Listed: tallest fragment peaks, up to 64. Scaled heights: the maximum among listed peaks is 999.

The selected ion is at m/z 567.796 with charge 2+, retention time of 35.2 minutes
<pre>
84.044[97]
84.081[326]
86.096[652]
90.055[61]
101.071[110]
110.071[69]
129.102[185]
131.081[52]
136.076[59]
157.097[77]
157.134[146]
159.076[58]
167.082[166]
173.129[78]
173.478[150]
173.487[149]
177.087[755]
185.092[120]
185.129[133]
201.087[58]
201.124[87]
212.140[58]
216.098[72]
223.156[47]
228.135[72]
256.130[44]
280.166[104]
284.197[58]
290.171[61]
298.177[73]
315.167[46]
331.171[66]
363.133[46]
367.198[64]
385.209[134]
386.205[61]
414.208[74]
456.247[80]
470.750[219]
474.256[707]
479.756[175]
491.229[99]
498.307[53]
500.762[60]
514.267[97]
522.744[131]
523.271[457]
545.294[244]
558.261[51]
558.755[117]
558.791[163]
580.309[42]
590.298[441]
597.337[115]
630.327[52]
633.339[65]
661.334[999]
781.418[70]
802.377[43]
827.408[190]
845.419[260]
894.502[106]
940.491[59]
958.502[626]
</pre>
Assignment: KM(ox)SQVAPSLSA
Confidence in the match: 99%
Bonds covered: 6 of 10 | Protein match: Nucleolar protein 56 (NOP56, O00567) | Location: 288-298 | Precursor neutral mass: 1133.577 Da | Residues the ladder does not order: K1-Q4, P7-S8
What each peak is:
<pre>
84.044[97] Q-NH3 immonium
84.081[326] K-NH3 immonium
86.096[652] L/I immonium
90.055[61] y1
101.071[110] Q immonium
110.071[69] unknown
129.102[185] unknown
131.081[52] unknown
136.076[59] unknown
157.097[77] internal PS-CO
157.134[146] unknown
159.076[58] y2-H2O
167.082[166] internal PS-H2O
173.129[78] internal SL-CO
173.478[150] unknown
173.487[149] unknown
177.087[755] y2
185.092[120] internal PS
185.129[133] unknown
201.087[58] unknown
201.124[87] internal SL
212.140[58] b2-CH4SO
216.098[72] internal SQ
223.156[47] unknown
228.135[72] internal QV
256.130[44] internal APS
280.166[104] internal PSL-H2O
284.197[58] unknown
290.171[61] y3
298.177[73] internal PSL
315.167[46] internal SQV
331.171[66] b6²⁺
363.133[46] internal M(ox)SQ
367.198[64] unknown
385.209[134] internal PSLS
386.205[61] internal SQVA
414.208[74] b8-H2O²⁺
456.247[80] y5-H2O
470.750[219] b9-H2O²⁺
474.256[707] y5
479.756[175] b9²⁺
491.229[99] b4
498.307[53] unknown
500.762[60] unknown
514.267[97] b10-H2O²⁺
522.744[131] unknown
523.271[457] b10²⁺
545.294[244] y6
558.261[51] unknown
558.755[117] unknown
558.791[163] parent-H2O²⁺
580.309[42] unknown
590.298[441] b5
597.337[115] b6-CH4SO
630.327[52] unknown
633.339[65] a6
661.334[999] b6
781.418[70] b8-CH4SO
802.377[43] unknown
827.408[190] b8-H2O
845.419[260] b8
894.502[106] b9-CH4SO
940.491[59] b9-H2O
958.502[626] b9
</pre>

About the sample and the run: The sample was taken from Homo sapiens. Digestion protocol: none (no protease). Fragmentation: HCD; instrument: Orbitrap Fusion.